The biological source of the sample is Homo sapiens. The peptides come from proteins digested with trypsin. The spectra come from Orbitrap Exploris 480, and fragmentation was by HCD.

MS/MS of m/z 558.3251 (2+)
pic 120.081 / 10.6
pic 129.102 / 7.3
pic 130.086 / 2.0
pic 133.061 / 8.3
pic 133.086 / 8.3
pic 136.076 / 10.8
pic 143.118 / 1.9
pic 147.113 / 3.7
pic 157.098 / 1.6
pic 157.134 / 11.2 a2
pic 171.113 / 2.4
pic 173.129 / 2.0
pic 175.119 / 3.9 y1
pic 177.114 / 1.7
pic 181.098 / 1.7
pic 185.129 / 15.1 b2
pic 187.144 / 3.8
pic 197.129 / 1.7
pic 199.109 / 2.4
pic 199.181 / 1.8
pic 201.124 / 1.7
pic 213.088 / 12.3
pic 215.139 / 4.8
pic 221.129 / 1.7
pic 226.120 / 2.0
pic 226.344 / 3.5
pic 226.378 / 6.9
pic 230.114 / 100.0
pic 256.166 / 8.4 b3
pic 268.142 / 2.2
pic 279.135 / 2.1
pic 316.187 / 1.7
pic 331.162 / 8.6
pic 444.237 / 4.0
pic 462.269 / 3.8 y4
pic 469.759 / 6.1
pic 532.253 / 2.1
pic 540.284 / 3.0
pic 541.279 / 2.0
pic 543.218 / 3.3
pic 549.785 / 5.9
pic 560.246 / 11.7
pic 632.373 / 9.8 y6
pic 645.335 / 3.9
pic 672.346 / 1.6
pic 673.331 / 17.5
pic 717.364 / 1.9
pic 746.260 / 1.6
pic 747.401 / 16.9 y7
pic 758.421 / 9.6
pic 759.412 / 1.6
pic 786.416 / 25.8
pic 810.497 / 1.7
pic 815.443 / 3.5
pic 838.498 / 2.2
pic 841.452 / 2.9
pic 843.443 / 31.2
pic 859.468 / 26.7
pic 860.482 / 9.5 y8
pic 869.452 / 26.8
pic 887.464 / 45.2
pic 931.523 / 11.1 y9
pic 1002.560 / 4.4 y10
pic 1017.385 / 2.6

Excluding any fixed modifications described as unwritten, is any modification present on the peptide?
Yes, the peptide carries deamidation on N5.

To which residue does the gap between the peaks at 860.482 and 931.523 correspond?
The gap equals 71.041 and corresponds to alanine (A), which has a residue mass of 71.037.

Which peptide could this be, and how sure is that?
LAALN(deam)GLSLSR
Conf.: 0.99
Other possibilities: none found

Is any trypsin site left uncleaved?
It has none.